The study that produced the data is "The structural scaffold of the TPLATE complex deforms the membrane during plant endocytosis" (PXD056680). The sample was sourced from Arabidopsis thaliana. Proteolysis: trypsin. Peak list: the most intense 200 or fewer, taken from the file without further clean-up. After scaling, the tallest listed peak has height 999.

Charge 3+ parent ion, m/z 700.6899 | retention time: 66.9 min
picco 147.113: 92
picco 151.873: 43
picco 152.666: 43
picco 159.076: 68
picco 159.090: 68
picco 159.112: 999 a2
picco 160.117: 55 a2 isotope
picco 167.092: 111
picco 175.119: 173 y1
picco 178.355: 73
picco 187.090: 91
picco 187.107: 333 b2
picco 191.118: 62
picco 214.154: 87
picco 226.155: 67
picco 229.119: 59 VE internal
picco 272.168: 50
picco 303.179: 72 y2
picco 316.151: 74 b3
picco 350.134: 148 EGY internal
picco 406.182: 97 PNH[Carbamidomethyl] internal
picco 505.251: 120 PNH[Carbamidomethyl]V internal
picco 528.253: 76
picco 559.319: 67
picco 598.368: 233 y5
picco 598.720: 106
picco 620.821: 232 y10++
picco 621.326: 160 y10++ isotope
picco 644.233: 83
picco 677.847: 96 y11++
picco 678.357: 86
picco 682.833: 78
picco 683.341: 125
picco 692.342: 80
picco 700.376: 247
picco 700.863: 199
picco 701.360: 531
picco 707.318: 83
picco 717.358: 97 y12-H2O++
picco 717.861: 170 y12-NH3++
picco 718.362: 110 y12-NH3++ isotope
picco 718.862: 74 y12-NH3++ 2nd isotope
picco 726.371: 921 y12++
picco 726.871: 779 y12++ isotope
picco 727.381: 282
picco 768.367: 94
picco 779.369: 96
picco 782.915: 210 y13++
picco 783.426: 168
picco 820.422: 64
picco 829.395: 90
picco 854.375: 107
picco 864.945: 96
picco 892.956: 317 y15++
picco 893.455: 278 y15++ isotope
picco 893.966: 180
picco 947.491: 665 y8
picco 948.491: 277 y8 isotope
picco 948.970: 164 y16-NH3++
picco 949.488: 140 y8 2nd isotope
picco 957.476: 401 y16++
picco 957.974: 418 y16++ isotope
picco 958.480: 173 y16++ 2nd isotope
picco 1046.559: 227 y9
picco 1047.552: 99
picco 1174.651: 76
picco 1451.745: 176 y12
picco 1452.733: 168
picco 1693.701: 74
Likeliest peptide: SVEGYIPNH[Carbamidomethyl]VGYEPVVQR
How sure: fairly confident
Elemental formula: C94H142N26O29; Calculated monoisotopic mass: 2099.0436 Da; Mass error: +2.0 ppm; Precursor neutral mass: 2099.048 Da